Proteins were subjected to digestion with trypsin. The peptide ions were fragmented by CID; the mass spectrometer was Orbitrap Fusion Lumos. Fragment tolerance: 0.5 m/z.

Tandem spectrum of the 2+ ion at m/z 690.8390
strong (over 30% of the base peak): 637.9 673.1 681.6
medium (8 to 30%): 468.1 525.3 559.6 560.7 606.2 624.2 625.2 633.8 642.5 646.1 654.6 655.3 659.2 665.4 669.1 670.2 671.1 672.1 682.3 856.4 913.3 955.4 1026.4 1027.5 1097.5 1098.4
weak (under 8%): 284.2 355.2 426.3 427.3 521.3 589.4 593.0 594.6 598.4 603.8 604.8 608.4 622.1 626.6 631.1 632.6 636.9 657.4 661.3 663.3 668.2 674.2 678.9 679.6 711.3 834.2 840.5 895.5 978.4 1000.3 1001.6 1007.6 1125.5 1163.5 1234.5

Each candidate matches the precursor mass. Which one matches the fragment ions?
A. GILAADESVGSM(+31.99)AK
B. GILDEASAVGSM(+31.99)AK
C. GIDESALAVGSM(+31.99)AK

A fits best. b and y ions with a match: 18 for A, 12 for B and 9 for C.

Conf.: 90%
What each peak is:
- parent-H2O²⁺, 681.6
- y6-H2O or y12²⁺, 606.2
- y9, 955.4
- y5, 525.3
- y4, 468.1
- b9, 856.4
- y11, 1097.5
- y10, 1026.4
- y6, 624.2
- y10 isotope, 1027.5
- b10, 913.3
- b4, 355.2
- b3, 284.2
- b5, 426.3
- b13, 1234.5
- y8, 840.5
- y7, 711.3
- b11, 1000.3
- b10-H2O, 895.5
- b12, 1163.5